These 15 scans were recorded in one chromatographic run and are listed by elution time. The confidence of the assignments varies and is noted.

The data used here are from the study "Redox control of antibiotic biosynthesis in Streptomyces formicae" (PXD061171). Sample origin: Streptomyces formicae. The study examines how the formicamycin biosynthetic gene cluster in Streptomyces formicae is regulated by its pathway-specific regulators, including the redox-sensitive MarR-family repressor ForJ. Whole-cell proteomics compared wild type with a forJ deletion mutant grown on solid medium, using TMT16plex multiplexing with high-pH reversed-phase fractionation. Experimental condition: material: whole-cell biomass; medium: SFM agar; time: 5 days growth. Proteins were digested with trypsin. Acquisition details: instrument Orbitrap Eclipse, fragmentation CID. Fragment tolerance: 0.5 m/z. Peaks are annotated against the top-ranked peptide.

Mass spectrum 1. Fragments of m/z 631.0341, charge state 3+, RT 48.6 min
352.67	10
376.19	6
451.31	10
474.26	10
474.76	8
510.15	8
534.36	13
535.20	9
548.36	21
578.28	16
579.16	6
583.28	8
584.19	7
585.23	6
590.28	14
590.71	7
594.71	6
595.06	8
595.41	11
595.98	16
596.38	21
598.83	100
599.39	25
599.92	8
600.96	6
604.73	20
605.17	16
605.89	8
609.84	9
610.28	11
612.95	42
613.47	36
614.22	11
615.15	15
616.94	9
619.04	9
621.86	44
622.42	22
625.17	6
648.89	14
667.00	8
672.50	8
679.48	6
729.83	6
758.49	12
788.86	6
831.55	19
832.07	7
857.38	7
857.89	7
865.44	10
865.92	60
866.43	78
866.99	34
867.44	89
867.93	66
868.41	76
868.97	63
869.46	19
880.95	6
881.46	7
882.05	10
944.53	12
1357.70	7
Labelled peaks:
ion	m/z
y1 +K[TMTpro]	451.31
y2 +P	548.36
y3++ +R	352.67
y5++ +NE	474.26
y9	1357.70
y9++	679.48
y11++ +SA	758.49
b1 +[TMTpro]-A	376.19
b3 +SA	534.36
b7	944.53
b10++ +NER	672.50
y8-H2O++	621.86
b4-H2O	613.47
precursor-H2O+++	625.17
Top candidate: [TMTpro]-ASAPLAENERPK[TMTpro]
Certainty: likely

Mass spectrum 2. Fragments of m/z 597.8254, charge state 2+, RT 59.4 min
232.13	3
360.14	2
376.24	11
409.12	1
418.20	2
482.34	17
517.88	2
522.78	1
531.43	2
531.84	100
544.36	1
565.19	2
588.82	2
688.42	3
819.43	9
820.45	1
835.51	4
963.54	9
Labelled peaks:
ion	m/z
y2 +VN	232.13
y3 +Q	360.14
y8	819.43
b1 +[TMTpro]-A	376.24
b3 +PA	544.36
b5 +GS	688.42
b6 +F	835.51
b7 +Q	963.54
y8 isotope	820.45
Top candidate: [TMTpro]-APAGSFQVN
Certainty: confident
Modified residues: a TMTpro tag on the N-terminus
Molecular formula: C47[13C]7H84N12[15N]2O16
Intensity explained: 25%
Protein: Outer membrane stress sensor protease DegS (KY5_2774, A0A291Q840)
Residues: 260-268
Protein's organism: Streptomyces formicae

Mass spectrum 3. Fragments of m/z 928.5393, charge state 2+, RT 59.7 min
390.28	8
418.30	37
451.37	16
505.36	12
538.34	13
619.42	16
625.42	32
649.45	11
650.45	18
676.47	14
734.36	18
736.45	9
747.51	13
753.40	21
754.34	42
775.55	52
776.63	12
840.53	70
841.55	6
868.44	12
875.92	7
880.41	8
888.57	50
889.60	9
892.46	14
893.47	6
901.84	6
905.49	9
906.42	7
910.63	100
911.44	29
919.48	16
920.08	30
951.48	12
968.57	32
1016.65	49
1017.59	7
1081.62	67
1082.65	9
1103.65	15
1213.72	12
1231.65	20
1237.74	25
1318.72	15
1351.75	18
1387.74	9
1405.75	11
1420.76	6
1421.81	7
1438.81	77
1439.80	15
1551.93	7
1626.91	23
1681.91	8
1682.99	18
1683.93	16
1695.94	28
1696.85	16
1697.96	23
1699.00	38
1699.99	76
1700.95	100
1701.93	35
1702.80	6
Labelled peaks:
ion	m/z
y1 +K[TMTpro]	451.37
y2 +S	538.34
y3 +S	625.42
y4 +Q	753.40
y5 +S	840.53
y6 +Q	968.57
y7 +L	1081.62
y9 +GV	1237.74
y10 +N	1351.75
y11 +S	1438.81
b1 +[TMTpro]-I	418.30
b2 +S	505.36
b3 +N	619.42
b4 +G	676.47
b5 +V	775.55
b6 +L	888.57
b7 +Q	1016.65
b8 +S	1103.65
b9 +Q	1231.65
b10 +S	1318.72
b11 +S	1405.75
y4-NH3	736.45
y6-NH3	951.48
y11-H2O	1420.76
y11-NH3	1421.81
b9-H2O	1213.72
b11-H2O	1387.74
a1	390.28
a5	747.51
precursor-H2O++	919.48
b5 isotope	776.63
y5 isotope	841.55
b6 isotope	889.60
b7 isotope	1017.59
y7 isotope	1082.65
y11 isotope	1439.80
Top candidate: [TMTpro]-ISNGVLQSQSSK[TMTpro]
Certainty: confident
Modified residues: a TMTpro tag on the N-terminus and a TMTpro tag on K12
Molecular formula: C67[13C]14H140N18[15N]4O26
Intensity explained: 53%
Protein: Aminopeptidase N (KY5_7107c, A0A291QL00)
Residues: 189-200
Protein's organism: Streptomyces formicae

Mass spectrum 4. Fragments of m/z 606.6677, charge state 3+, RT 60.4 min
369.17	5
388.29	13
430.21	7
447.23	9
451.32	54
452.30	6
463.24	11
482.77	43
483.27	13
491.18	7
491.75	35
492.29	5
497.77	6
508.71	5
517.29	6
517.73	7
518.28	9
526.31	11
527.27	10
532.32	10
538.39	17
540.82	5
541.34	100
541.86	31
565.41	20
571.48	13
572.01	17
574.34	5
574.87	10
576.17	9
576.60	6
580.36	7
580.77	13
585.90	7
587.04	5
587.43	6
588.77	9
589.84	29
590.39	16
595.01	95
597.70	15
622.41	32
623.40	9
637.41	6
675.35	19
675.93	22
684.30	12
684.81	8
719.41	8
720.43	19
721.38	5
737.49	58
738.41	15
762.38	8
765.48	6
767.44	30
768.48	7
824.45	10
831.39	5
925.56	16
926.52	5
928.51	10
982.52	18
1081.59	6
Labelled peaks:
ion	m/z
y1 +K[TMTpro]	451.32
y2 +N	565.41
y3 +G	622.41
y4 +D	737.49
y6++ +GV	447.23
y7++ +T	497.77
y8++ +G	526.31
b2 +[TMTpro]-AD	491.18
b4 +LY	767.44
b5 +G	824.45
b6 +T	925.56
b7 +G	982.52
b7++	491.75
b8 +V	1081.59
b8++	541.34
b11++ +DGN	684.30
y4-H2O	719.41
y4-NH3	720.43
y8-H2O++	517.29
b7-H2O++	482.77
b8-H2O++	532.32
b9-H2O++	589.84
b11-H2O++	675.35
b6++ or a2	463.24
y1 isotope	452.30
y3 isotope	623.40
y4-NH3 isotope	721.38
y4 isotope	738.41
b4 isotope	768.48
b6 isotope	926.52
Top candidate: [TMTpro]-ADLYGTGVDGNK[TMTpro]
Certainty: confident
Modified residues: a TMTpro tag on the N-terminus and a TMTpro tag on K12
Molecular formula: C67[13C]14H130N16[15N]4O26
Intensity explained: 59%
Protein: Dipeptide-binding ABC transporter, periplasmic substrate-binding component (KY5_5211, A0A291QEU3)
Residues: 452-463
Protein's organism: Streptomyces formicae

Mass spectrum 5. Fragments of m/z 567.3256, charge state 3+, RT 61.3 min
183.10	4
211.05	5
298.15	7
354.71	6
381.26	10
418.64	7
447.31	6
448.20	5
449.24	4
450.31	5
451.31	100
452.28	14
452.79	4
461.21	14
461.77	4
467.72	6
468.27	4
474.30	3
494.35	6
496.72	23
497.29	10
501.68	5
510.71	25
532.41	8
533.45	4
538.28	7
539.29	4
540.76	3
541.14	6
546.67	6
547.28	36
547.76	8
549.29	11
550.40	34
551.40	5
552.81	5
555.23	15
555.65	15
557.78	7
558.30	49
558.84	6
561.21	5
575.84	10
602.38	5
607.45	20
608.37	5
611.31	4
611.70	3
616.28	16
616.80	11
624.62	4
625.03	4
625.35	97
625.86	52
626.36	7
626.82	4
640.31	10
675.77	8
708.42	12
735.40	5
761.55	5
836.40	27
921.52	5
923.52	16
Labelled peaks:
ion	m/z
y1 +K[TMTpro]	451.31
y2 +V	550.40
y3 +G	607.45
y4 +T	708.42
y8++	555.65
b2 +[TMTpro]-AA	447.31
b6	735.40
b7 +W	921.52
b7++	461.21
b8++ +A	496.72
b9++ +T	547.28
b10++ +G	575.84
b11++ +V	625.35
y2-H2O	532.41
y5-H2O	761.55
b11-H2O++	616.28
y1 isotope	452.28
y2 isotope	551.40
y3 isotope	608.37
Top candidate: [TMTpro]-AASGSGWATGVK[TMTpro]
Certainty: confident
Modified residues: a TMTpro tag on the N-terminus and a TMTpro tag on K12
Molecular formula: C63[13C]14H124N16[15N]4O22
Intensity explained: 51%
Protein: Alkaline phosphatase (KY5_4199c, A0A291QCJ4)
Residues: 110-121
Protein's organism: Streptomyces formicae

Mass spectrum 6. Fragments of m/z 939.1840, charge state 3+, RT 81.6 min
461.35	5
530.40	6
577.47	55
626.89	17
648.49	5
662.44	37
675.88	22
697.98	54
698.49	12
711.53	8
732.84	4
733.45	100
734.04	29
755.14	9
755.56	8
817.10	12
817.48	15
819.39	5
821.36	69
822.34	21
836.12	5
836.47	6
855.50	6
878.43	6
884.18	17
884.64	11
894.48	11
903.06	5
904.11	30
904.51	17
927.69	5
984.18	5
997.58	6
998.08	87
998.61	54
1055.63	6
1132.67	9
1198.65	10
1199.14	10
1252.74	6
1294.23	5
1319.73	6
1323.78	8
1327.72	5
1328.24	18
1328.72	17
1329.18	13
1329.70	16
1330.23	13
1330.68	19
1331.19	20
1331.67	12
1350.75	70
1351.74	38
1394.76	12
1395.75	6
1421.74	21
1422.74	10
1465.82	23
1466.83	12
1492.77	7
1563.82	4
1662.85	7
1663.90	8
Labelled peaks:
ion	m/z
y8	821.36
y10 +PK[TMTpro]	1350.75
y10++	675.88
y11 +A	1421.74
y11++	711.53
y12 +A	1492.77
y13 +A	1563.82
y14 +V	1662.85
y17++ +K[TMTpro]WD	1199.14
b4++	577.47
b5 +V	1252.74
b5++	626.89
b6 +A	1323.78
b6++	662.44
b7 +A	1394.76
b7++	697.98
b8 +A	1465.82
b8++	733.45
b10++ +PK[TMTpro]	998.08
b13+++ +PGN	755.14
b14+++ +W	817.48
b17+++ +GGS	884.18
y8 isotope	822.34
y10 isotope	1351.74
b7 isotope	1395.75
y11 isotope	1422.74
b8 isotope	1466.83
y14 isotope	1663.90
Top candidate: [TMTpro]-DK[TMTpro]WDVAAAPK[TMTpro]PGNWGGSF
Certainty: probable
Modified residues: a TMTpro tag on the N-terminus, a TMTpro tag on K2 and a TMTpro tag on K10
Molecular formula: C112[13C]21H198N26[15N]6O34
Intensity explained: 64%
Protein: Putative sugar binding secreted protein (KY5_2940, A0A291Q8S2)
Residues: 307-324
Protein's organism: Streptomyces formicae

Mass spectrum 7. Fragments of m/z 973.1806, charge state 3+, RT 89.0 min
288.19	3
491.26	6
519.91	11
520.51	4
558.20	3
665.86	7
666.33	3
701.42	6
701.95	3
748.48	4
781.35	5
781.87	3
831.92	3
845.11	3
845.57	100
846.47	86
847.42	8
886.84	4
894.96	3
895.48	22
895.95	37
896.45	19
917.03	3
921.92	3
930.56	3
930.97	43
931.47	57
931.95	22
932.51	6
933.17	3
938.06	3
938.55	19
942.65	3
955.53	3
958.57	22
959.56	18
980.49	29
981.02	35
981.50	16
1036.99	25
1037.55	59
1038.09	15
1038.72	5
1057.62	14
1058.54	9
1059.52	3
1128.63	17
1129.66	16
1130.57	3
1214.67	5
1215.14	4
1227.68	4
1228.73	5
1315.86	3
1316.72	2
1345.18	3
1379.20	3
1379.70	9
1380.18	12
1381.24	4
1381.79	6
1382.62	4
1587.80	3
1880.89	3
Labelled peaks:
ion	m/z
y2 +LR	288.19
y6	748.48
y7 +P	845.57
y8 +L	958.57
y9 +V	1057.62
y10 +A	1128.63
y11 +V	1227.68
y14 +AC[Carbamidomethyl]E	1587.80
b2 +[TMTpro]-AD	491.26
b4++ +K[TMTpro]D	519.91
b6++ +YE	665.86
b7++ +A	701.42
b8++ +C[Carbamidomethyl]	781.35
b11++ +EVA	930.97
b12++ +V	980.49
b13++ +L	1036.99
b18++	1315.86
b10++ or a3	895.48
y9 isotope	1058.54
Top candidate: [TMTpro]-ADK[TMTpro]DYEAC[Carbamidomethyl]EVAVLPPFTDLR
Certainty: confident
Modified residues: a TMTpro tag on the N-terminus, a TMTpro tag on K3 and carbamidomethylation on C8
Molecular formula: C118[13C]14H207N27[15N]4O40S
Intensity explained: 38%
Protein: Triosephosphate isomerase (tpiA, A0A291Q5X7)
Residues: 36-55
Protein's organism: Streptomyces formicae

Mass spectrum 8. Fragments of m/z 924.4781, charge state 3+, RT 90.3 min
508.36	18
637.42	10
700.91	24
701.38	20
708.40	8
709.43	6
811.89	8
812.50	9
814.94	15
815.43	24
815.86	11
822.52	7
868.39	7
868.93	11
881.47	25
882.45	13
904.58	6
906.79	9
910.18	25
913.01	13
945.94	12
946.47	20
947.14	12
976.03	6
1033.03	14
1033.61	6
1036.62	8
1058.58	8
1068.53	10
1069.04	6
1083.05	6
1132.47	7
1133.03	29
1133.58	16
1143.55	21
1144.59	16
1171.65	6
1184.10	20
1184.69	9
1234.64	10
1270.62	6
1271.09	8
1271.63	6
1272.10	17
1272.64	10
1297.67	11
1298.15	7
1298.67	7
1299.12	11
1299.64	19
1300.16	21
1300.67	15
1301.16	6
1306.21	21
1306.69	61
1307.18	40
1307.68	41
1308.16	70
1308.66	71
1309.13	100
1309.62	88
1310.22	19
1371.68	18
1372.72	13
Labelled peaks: none
Top candidate: no peptide assigned

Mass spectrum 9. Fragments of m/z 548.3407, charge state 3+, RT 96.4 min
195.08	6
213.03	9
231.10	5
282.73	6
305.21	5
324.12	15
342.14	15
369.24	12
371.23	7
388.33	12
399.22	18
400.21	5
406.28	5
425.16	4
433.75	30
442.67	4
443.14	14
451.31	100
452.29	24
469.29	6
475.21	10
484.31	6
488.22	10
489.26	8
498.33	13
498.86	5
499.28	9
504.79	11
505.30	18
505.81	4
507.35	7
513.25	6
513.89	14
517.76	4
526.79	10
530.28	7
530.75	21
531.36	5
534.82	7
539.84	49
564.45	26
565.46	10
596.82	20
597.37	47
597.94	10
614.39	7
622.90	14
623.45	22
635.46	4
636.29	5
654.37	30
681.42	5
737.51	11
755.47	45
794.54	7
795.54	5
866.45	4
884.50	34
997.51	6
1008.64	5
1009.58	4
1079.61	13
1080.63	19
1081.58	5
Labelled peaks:
ion	m/z
y1 +K[TMTpro]	451.31
y2 +L	564.45
y2++	282.73
y3 +A	635.46
y10++	622.90
b4	399.22
b7 +PAS	654.37
b9 +VL	866.45
b9++	433.75
b10++ +A	469.29
b11 +A	1008.64
b11++	504.79
b12 +A	1079.61
b13++ +L	596.82
b7-H2O	636.29
a4	371.23
b4 isotope	400.21
y1 isotope	452.29
y2 isotope	565.46
Top candidate: LDGIPASVLAAALK[TMTpro]
Certainty: probable
Modified residues: a TMTpro tag on K14
Molecular formula: C69[13C]7H132N16[15N]2O21
Intensity explained: 38%
Protein: Polyribonucleotide nucleotidyltransferase (pnp, A0ABY3WHJ1)
Residues: 539-552
Protein's organism: Streptomyces formicae

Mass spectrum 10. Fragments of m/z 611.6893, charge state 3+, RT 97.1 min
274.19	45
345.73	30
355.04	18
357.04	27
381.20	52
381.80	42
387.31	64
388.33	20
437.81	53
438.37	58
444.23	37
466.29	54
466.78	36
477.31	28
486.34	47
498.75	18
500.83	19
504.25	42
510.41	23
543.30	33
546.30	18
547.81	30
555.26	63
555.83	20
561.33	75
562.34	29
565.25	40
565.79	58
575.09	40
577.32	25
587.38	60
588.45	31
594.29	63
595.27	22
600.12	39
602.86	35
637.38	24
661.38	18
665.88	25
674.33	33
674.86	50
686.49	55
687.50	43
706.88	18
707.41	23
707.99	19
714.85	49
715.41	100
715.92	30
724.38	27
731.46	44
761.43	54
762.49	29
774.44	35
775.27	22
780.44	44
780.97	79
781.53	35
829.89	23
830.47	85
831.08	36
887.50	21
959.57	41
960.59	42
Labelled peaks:
ion	m/z
y2 +VR	274.19
y3 +L	387.31
y4 +V	486.34
y5 +T	587.38
y6 +V	686.49
y9 +GSE	959.57
b3++ +[TMTpro]-AWQ	345.73
b4 +A	761.43
b10++	674.86
b11++ +V	724.38
b12++ +L	780.44
b13++ +V	830.47
b7-H2O++	500.83
y3 isotope	388.33
y5 isotope	588.45
b4 isotope	762.49
Top candidate: [TMTpro]-AWQALGSEVTVLVR
Certainty: probable
Modified residues: a TMTpro tag on the N-terminus
Molecular formula: C77[13C]7H138N20[15N]2O23
Intensity explained: 28%
Protein: PF00070 family, FAD-dependent NAD(P)-disulfide oxidoreductase (KY5_7475, A0A291QM00)
Residues: 194-207
Protein's organism: Streptomyces formicae

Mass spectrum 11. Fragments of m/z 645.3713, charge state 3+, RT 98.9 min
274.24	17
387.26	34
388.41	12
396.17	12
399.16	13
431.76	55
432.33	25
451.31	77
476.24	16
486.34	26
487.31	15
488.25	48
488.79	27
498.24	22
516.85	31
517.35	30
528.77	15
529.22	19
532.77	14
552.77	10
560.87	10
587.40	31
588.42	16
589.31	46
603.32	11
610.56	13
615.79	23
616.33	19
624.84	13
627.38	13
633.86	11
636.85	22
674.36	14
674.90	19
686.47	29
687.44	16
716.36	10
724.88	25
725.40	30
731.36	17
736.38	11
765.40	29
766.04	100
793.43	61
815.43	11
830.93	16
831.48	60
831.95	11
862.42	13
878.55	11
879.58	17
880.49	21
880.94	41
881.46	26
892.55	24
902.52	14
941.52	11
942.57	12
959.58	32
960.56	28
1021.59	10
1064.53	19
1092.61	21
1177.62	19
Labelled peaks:
ion	m/z
y2 +VR	274.24
y3 +L	387.26
y4 +V	486.34
y5 +T	587.40
y6 +V	686.47
y7 +E	815.43
y8 +S	902.52
y9 +G	959.58
y12++ +QAL	636.85
b5	862.42
b5++	431.76
b6++ +L	488.25
b7++ +G	516.85
b9++ +SE	624.84
b10++ +V	674.36
b11++ +T	724.88
b13++ +VL	830.93
b14++ +V	880.94
y9-NH3	942.57
b9-H2O++	615.79
y14++ or b12-H2O++	765.40
y3 isotope	388.41
y5 isotope	588.42
y6 isotope	687.44
Top candidate: [TMTpro]-TAWQALGSEVTVLVR
Certainty: confident
Modified residues: a TMTpro tag on the N-terminus
Molecular formula: C81[13C]7H145N21[15N]2O25
Intensity explained: 38%
Protein: PF00070 family, FAD-dependent NAD(P)-disulfide oxidoreductase (KY5_7475, A0A291QM00)
Residues: 193-207
Protein's organism: Streptomyces formicae

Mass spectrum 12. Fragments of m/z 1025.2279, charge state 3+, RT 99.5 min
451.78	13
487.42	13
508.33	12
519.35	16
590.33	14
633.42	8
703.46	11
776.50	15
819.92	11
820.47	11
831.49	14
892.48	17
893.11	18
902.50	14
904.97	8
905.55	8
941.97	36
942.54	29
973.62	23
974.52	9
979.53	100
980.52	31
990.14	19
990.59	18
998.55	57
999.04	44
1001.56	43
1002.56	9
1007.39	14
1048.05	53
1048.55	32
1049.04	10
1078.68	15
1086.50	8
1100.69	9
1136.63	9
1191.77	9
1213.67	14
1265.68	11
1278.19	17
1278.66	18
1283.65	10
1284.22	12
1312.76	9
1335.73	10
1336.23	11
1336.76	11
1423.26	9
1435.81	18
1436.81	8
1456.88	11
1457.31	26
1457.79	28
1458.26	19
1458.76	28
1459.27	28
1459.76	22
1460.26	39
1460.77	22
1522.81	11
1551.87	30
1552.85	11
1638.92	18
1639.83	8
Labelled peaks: none
Top candidate: no reliable match

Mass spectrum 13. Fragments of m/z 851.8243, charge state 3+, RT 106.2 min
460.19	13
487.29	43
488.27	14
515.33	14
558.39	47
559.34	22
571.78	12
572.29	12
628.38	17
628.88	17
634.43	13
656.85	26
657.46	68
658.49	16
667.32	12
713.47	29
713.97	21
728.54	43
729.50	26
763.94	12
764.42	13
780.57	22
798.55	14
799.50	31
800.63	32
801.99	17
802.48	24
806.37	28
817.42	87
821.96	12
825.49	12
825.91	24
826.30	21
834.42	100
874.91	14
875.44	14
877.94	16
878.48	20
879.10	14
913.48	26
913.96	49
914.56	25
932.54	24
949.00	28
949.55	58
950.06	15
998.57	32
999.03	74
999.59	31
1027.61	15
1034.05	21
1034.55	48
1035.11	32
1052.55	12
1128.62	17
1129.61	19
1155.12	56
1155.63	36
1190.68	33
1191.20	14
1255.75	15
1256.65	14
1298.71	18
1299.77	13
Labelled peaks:
ion	m/z
y4	487.29
y5 +A	558.39
y6 +V	657.46
y7 +A	728.54
y8 +A	799.50
y10 +DI	1027.61
y11 +T	1128.62
y13 +GI	1298.71
b3 +[TMTpro]-VET	634.43
b6 +PSN	932.54
b9 +PLL	1255.75
b12++ +GIT	763.94
b15++ +DIA	913.96
b16++ +A	949.00
b17++ +V	999.03
b18++ +A	1034.55
b20++ +QI	1155.12
b21++ +A	1190.68
b2-H2O or b7++	515.33
b4-H2O or b11++	713.47
y4 isotope	488.27
y5 isotope	559.34
y6 isotope	658.49
y7 isotope	729.50
b9 isotope	1256.65
y13 isotope	1299.77
Top candidate: [TMTpro]-VETPSNPLLGITDIAAVAQIAR
Certainty: probable
Modified residues: a TMTpro tag on the N-terminus
Molecular formula: C107[13C]7H194N28[15N]2O35
Intensity explained: 46%
Protein: Cystathionine gamma-synthase (KY5_5095, A0A291QF77)
Residues: 149-170
Protein's organism: Streptomyces formicae

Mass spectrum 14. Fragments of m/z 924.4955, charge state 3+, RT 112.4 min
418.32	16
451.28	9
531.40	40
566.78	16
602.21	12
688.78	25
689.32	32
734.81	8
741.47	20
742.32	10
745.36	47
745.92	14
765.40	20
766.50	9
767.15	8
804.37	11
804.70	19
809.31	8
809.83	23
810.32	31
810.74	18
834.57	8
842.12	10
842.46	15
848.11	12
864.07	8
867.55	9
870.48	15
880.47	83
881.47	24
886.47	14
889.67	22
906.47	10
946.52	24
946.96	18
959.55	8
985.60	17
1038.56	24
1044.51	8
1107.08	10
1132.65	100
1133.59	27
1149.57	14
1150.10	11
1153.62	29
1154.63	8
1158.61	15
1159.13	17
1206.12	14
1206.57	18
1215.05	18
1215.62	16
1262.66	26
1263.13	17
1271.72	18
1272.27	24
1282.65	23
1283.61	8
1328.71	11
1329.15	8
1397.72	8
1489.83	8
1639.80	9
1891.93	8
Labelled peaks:
ion	m/z
y8	880.47
y10 +GT	1038.56
y11 +D	1153.62
y12 +E	1282.65
y15 +PFL	1639.80
b1 +[TMTpro]-I	418.32
b2 +L	531.40
b4 +PI	741.47
b5 +E	870.48
b6 +D	985.60
b7 +M[Oxidation]	1132.65
b7++	566.78
b10 +PFL	1489.83
b10++	745.36
b11++ +E	810.32
b12++ +D	867.55
b14 +GT	1891.93
b14++	946.52
b16++ +PV	1044.51
b18++ +DI	1158.61
b19++ +I	1215.05
b20++ +L	1271.72
b21++ +N	1328.71
y7-H2O	765.40
b18-H2O++	1149.57
b19-H2O++	1206.12
b20-H2O++	1262.66
y13-H2O++ or b9++	689.32
b4 isotope	742.32
y7-H2O isotope	766.50
y8 isotope	881.47
b7 isotope	1133.59
y11 isotope	1154.63
y12 isotope	1283.61
Top candidate: [TMTpro]-ILPIEDM[Oxidation]PFLEDGTPVDIILNP
Certainty: probable
Modified residues: a TMTpro tag on the N-terminus and oxidation on M7
Molecular formula: C121[13C]7H204N24[15N]2O39S
Intensity explained: 66%
Protein: DNA-directed RNA polymerase subunit beta (rpoB, A0A291QE99)
Residues: 884-905
Protein's organism: Streptomyces formicae

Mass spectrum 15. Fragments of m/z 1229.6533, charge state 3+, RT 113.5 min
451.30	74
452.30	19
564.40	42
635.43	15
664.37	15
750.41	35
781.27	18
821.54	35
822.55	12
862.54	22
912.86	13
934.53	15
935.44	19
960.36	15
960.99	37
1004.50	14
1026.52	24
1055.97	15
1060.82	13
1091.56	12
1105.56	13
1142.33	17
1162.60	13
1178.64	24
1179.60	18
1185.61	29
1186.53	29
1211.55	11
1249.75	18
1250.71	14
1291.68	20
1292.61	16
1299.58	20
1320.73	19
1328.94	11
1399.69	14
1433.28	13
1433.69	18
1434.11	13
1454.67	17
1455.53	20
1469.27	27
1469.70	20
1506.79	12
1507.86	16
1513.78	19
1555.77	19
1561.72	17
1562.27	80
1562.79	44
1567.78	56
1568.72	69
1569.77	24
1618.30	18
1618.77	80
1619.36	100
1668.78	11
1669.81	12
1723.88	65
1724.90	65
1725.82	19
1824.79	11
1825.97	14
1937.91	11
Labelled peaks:
ion	m/z
y1 +K[TMTpro]	451.30
y2 +L	564.40
y3 +A	635.43
y4 +D	750.41
y5 +A	821.54
y6 +L	934.53
y8 +DE	1178.64
y9 +A	1249.75
y10 +A	1320.73
y12 +GE	1506.79
b3 +[TMTpro]-LMD	664.37
b7	1004.50
b8 +T	1105.56
b9 +G	1162.60
b10 +E	1291.68
b11 +Y	1454.67
b12 +I	1567.78
b14 +GV	1723.88
b14++	862.54
b15 +T	1824.79
b15++	912.86
b16 +L	1937.91
b17++ +I	1026.52
b25++	1433.69
b28++ +ADA	1562.27
b29++ +L	1618.30
y1 isotope	452.30
y5 isotope	822.55
y8 isotope	1179.60
y9 isotope	1250.71
b10 isotope	1292.61
b14 isotope	1724.90
b15 isotope	1825.97
Top candidate: [TMTpro]-LMDPATATGEYIGVTLIEGEAADELADALK[TMTpro] at M+1
Certainty: confident
Modified residues: a TMTpro tag on the N-terminus and a TMTpro tag on K30
Molecular formula: C150[13C]14H267N33[15N]4O55S
Intensity explained: 52%
Protein: Putative nucleotide sugar-1-phosphate transferase (KY5_7127, A0A291QL22)
Residues: 167-196
Protein's organism: Streptomyces formicae